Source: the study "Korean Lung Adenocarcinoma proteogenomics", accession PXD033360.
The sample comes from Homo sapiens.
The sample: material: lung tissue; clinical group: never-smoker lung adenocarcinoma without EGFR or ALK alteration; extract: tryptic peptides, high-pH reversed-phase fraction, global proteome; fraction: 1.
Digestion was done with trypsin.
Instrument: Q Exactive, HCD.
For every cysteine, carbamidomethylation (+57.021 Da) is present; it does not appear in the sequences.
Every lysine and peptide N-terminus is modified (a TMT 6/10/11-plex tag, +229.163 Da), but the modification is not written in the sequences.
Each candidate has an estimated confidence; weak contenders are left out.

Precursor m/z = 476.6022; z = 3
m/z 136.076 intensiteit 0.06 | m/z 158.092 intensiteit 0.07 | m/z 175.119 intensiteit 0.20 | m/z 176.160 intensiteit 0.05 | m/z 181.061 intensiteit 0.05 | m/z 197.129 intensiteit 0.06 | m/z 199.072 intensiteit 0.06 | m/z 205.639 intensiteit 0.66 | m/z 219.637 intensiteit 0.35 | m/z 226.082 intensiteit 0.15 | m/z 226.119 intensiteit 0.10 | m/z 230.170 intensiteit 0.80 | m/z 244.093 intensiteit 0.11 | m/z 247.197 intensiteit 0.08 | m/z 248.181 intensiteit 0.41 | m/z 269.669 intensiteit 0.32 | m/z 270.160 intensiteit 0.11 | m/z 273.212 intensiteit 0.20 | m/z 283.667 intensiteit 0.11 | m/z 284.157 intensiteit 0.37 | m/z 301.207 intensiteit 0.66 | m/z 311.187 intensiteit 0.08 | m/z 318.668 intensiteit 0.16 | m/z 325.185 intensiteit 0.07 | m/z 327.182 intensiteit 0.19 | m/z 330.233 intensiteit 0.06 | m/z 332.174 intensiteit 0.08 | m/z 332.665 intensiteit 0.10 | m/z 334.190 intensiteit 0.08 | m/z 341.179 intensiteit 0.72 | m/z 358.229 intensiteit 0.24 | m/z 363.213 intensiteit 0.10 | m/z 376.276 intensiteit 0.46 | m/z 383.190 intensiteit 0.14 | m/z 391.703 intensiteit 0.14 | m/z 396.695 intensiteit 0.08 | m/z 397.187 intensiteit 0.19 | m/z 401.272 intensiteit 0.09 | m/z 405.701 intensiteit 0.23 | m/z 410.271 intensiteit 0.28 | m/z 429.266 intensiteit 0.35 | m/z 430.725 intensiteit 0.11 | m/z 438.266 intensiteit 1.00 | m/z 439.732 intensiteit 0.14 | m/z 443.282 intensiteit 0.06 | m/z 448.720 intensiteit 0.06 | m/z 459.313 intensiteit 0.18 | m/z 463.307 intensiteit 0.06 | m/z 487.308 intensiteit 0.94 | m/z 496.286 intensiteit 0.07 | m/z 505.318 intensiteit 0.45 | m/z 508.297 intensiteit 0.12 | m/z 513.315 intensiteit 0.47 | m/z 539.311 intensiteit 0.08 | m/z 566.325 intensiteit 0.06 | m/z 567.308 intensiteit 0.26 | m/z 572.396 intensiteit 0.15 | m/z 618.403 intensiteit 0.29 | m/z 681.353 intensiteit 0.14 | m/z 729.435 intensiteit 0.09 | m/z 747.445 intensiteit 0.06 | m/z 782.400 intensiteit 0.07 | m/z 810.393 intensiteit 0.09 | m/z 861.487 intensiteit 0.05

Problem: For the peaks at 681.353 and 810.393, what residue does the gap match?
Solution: Between the peaks lies a gap of 129.040, matching glutamate (E), for which the residue mass is 129.043.

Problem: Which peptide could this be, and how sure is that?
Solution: AHENEIT[Formyl]K
Estimated confidence: 90%

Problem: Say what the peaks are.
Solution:
m/z 376.276: y(1)
m/z 505.318: y(2)
m/z 618.403: y(3)
m/z 747.445: y(4)
m/z 861.487: y(5)
m/z 301.207: b(1)
m/z 438.266: b(2)
m/z 219.637: b(2)(2+)
m/z 567.308: b(3)
m/z 284.157: b(3)(2+)
m/z 681.353: b(4)
m/z 341.179: b(4)(2+)
m/z 810.393: b(5)
m/z 405.701: b(5)(2+)
m/z 487.308: y(2)-H2O
m/z 729.435: y(4)-H2O
m/z 332.174: b(4)-H2O(2+)
m/z 332.665: b(4)-NH3(2+)
m/z 396.695: b(5)-H2O(2+)
m/z 397.187: b(5)-NH3(2+)
m/z 273.212: a(1)
m/z 410.271: a(2)
m/z 539.311: a(3)
m/z 782.400: a(5)
m/z 226.082: int(EN-H2O)
m/z 244.093: int(EN)
m/z 230.170: intact tag

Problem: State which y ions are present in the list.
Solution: y1, y2, y3, y4 and y5.

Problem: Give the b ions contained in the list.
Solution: b1, b2, b3, b4 and b5.

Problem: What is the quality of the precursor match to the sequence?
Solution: The theoretical value, m/z 476.6013, yields a relative error of +1.8 ppm.